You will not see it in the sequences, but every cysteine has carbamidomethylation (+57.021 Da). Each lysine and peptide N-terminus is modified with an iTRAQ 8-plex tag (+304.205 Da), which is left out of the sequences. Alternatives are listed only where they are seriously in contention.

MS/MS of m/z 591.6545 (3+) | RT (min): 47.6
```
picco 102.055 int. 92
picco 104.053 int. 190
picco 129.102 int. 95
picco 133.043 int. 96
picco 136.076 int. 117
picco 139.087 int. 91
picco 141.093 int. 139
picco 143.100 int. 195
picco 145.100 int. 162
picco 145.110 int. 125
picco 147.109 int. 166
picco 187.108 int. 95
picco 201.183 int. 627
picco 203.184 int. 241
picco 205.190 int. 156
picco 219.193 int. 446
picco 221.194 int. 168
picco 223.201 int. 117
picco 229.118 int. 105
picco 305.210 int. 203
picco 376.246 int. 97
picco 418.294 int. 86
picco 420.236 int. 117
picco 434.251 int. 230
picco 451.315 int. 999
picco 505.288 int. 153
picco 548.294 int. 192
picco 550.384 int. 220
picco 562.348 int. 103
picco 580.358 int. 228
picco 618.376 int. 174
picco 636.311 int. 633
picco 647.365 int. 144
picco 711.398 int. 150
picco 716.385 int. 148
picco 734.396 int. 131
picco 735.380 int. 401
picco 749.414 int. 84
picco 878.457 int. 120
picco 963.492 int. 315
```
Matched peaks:
451.315 → y1 +K
580.358 → y2 +E
711.398 → y3 +M
434.251 → b1 +E
636.311 → b3 +SD
735.380 → b4 +V
963.492 → b6 +ID
562.348 → y2-H2O
102.055 → Imm-E
104.053 → Imm-M
305.210 → whole tag
Top candidate: ESDVIDVMEK 0.99
Elemental formula: C62[13C]14H129N17[15N]2O26S | Calculated mass: 1771.9487 Da | Error: -4.0 ppm | Share of listed intensity explained: 42% | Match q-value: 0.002 | Protein match: Sorbin and SH3 domain-containing protein 2 (SORBS2, O94875) | Residues: 1064-1073 | Observed mass: 1771.942 Da | Residues whose order the peaks leave open: S2-D3, I5-D6

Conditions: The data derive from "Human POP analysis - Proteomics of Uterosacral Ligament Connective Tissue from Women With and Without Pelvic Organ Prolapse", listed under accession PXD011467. organism=Homo sapiens. Experimental condition: material: uterosacral ligament connective tissue. Digestion protease: trypsin. Analysis was carried out on Q Exactive.